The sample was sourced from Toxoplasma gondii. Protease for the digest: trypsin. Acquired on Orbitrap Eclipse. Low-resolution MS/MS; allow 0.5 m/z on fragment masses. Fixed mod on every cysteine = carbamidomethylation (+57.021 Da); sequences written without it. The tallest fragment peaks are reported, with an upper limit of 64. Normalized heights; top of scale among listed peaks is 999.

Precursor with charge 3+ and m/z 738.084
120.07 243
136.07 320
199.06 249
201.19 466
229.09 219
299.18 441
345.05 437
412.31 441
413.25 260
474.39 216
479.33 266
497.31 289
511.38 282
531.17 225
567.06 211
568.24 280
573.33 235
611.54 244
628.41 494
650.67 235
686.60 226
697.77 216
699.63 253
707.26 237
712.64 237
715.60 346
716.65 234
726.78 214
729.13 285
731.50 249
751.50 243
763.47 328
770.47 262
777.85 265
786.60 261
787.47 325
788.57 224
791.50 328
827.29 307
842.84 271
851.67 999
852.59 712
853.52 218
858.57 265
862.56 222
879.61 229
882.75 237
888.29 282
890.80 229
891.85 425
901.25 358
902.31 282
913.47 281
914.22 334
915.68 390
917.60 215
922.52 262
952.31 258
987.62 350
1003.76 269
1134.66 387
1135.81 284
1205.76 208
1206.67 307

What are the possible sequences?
{"VAQLVPGDKVAFEATLVELGR": "99%"}

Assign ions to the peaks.
y16++ at 851.67, b3+ at 299.18, b4+ at 412.31, y3+ at 345.05, y10+ at 1134.66, y17++ at 901.25, y9+ at 987.62, y7+ at 787.47, y10+ isotope at 1135.81, b5+ at 511.38, y16+++ or y10++ at 568.24, y8+ at 858.57, y7-NH3+ at 770.47, F immonium at 120.07, y5+ at 573.33, y4+ at 474.39, y11+ at 1205.76